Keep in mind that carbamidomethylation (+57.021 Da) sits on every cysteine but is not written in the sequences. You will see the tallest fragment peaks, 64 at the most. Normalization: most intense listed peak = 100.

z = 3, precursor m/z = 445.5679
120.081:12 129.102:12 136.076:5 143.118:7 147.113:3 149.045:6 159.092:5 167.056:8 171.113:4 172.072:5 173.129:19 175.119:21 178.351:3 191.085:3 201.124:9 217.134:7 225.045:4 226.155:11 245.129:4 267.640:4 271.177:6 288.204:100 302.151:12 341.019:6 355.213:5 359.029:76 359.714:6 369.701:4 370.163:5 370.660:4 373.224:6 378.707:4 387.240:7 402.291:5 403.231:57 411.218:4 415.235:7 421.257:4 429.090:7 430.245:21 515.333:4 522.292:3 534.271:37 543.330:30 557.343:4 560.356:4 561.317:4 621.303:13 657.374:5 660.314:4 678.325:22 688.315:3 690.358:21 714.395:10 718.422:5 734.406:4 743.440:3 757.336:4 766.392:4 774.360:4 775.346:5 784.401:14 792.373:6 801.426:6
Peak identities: immonium F at 120.081, int(GI-CO) at 143.118, int(GI) at 171.113, int(NG) at 172.072, y1+ at 175.119, int(PF-CO) at 217.134, b2+ at 226.155, int(PF) at 245.129, y4++ at 267.640, y2-NH3+ at 271.177, y2+ at 288.204, y5-H2O++ at 302.151, b3-H2O+ at 355.213, b3+ at 373.224, y3+ at 403.231, int(PFGI) at 415.235, b4+ at 430.245, a5+ at 515.333, y4+ at 534.271, b5+ at 543.330, y5+ at 621.303, b6+ at 657.374, y6-H2O+ at 660.314, y6+ at 678.325, b7+ at 714.395, y7-H2O+ at 774.360, y7-NH3+ at 775.346, b8-NH3+ at 784.401, y7+ at 792.373, b8+ at 801.426
Peptide call: KPFGINGSMDLR
Probability: 99%
Modified residues: none; Formula: C58H95N17O17S; Precursor mass error: +0.5 ppm; Bond coverage: 10 of 11; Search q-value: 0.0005; Neutral mass: 1333.682 Da

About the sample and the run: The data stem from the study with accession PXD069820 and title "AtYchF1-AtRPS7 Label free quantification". organism=Arabidopsis thaliana. Experimental condition: material: whole seedlings; time: 11 days old. The protease used was trypsin. Mass spectrometer: Orbitrap Fusion Lumos. Fragmentation method: HCD.